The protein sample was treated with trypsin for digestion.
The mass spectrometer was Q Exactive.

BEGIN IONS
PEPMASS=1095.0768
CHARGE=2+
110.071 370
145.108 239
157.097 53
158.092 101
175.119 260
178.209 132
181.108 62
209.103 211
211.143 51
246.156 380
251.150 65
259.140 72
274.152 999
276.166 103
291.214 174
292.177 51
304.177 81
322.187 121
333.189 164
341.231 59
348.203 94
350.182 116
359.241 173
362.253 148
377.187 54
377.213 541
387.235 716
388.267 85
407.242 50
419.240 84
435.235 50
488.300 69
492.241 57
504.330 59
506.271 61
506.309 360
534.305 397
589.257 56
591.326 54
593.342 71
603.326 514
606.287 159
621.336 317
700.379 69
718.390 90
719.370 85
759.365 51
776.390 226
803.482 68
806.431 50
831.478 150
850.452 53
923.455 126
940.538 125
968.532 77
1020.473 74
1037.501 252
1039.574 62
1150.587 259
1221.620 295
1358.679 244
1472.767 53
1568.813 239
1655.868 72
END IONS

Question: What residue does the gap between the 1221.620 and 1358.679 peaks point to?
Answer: The interval measures 137.059 and matches histidine (H), residue mass 137.059.

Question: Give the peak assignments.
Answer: 175.119 (y1), 276.166 (y2), 377.213 (y3), 492.241 (y4), 606.287 (y6), 719.370 (y7), 776.390 (y8), 923.455 (y9), 1037.501 (y10), 1150.587 (y11), 1221.620 (y12), 1358.679 (y13), 1568.813 (y15), 1655.868 (y16), 274.152 (b1), 387.235 (b2), 534.305 (b3), 621.336 (b4), 718.390 (b5), 831.478 (b6), 968.532 (b7), 1039.574 (b8), 158.092 (y1-NH3), 259.140 (y2-NH3), 589.257 (y6-NH3), 759.365 (y8-NH3), 1020.473 (y10-NH3), 603.326 (b4-H2O), 700.379 (b5-H2O), 246.156 (a1), 359.241 (a2), 506.309 (a3), 593.342 (a4), 803.482 (a6), 940.538 (a7), 181.108 (int(HA-CO)), 209.103 (int(HA)), 211.143 (int(PL)), 251.150 (int(LH)), 322.187 (int(LHA)), 348.203 (int(PLH)), 419.240 (int(PLHA)), 435.235 (int(SPLH)), 110.071 (Imm-H), 145.108 (whole tag)

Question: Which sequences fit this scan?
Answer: [iTRAQ4plex]-ELFSPLHALNFGIGGDTTR (0.99)

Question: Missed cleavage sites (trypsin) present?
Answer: The peptide contains none.

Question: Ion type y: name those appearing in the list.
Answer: y1, y2, y3, y4, y6, y7, y8, y9, y10, y11, y12, y13, y15 and y16.